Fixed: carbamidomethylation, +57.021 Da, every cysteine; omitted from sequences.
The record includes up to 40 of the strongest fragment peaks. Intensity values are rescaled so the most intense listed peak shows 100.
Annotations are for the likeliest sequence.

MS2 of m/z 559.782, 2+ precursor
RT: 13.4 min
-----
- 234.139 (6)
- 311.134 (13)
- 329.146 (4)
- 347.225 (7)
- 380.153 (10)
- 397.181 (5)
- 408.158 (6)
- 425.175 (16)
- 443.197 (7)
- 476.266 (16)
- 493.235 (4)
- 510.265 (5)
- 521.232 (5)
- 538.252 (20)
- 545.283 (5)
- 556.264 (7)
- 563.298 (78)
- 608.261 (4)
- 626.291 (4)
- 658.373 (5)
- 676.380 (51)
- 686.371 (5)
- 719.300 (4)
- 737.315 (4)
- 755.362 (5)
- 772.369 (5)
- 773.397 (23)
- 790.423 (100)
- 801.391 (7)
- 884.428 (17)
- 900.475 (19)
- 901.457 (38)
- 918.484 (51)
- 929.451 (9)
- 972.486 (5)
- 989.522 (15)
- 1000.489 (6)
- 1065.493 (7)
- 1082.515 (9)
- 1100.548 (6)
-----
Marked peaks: 234.139 = y2 +SK, 347.225 = y3 +L, 476.266 = y4 +E, 563.298 = y5 +S, 676.380 = y6 +L, 790.423 = y7 +N, 918.484 = y8 +Q, 989.522 = y9 +A, 329.146 = b3 +EAQ, 556.264 = b5 +NL, 545.283 = y5-H2O, 658.373 = y6-H2O, 773.397 = y7-NH3, 900.475 = y8-H2O, 901.457 = y8-NH3, 972.486 = y9-NH3, 311.134 = b3-H2O, 425.175 = b4-H2O, 538.252 = b5-H2O
Rank 1: EAQNLSELSK, probability 99%
Mods: none | Chemical formula: C46H79N13O19 | Matched intensity: 78% | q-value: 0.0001 | Protein match: DUF1690-domain-containing protein (PDIGIT_LOCUS12693, A0A9W4UMP8) | Position in protein: 66-75 | Order not fixed by the main ion series: S9-K10

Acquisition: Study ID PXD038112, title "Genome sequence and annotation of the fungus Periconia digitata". The sample derives from Periconia digitata. Sample conditions: strain: Y3 (CNCM I-4278); material: mycelium. Protein cleavage by trypsin. Measured on timsTOF Pro.